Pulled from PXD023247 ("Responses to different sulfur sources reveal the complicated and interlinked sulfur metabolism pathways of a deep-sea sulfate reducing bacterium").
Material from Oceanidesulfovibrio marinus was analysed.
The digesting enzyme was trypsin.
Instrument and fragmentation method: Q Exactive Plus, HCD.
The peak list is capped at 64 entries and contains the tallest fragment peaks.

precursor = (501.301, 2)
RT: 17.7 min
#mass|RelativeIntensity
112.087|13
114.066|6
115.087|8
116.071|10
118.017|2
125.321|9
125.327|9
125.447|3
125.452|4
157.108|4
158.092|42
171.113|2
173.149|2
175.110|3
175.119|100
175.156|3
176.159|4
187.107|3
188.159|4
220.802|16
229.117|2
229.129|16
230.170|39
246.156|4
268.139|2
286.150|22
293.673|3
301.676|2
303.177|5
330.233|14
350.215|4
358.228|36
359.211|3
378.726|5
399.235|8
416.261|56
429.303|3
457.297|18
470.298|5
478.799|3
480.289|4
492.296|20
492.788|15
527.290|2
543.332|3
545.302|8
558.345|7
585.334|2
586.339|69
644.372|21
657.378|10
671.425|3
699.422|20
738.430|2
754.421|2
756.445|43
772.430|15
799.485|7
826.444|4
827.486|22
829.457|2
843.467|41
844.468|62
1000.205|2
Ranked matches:
1) (+229.16)-QVELGAR	0.99
Monoisotopic mass: 1000.5868 Da; Cleavages seen: 6 of 6; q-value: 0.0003; Species: Oceanidesulfovibrio marinus; Measured neutral mass: 1000.587 Da; Residues whose order the peaks leave open: none
Annotation:
  175.119 y(1)+
  586.339 b(3)+
  416.261 y(4)+
  756.445 b(5)+
  158.092 y(1)-NH3+
  230.170 tag ion
  358.228 b(1)+
  827.486 b(6)+
  286.150 y(3)-NH3+
  644.372 y(6)+
  699.422 b(4)+
  492.296 parent-H2O++
  457.297 b(2)+
  229.129 y(2)-NH3+
  492.788 parent-NH3++
  330.233 a(1)+
  112.087 Imm-R-NH3
  399.235 y(4)-NH3+
  545.302 y(5)+
  799.485 a(6)+
  558.345 a(3)+
  303.177 y(3)+
  157.108 y(1)-H2O+
  246.156 y(2)+
  429.303 a(2)+
  671.425 a(4)+
  171.113 int(LG)
  229.117 int(VE)
  738.430 b(5)-H2O+
  527.290 y(5)-H2O+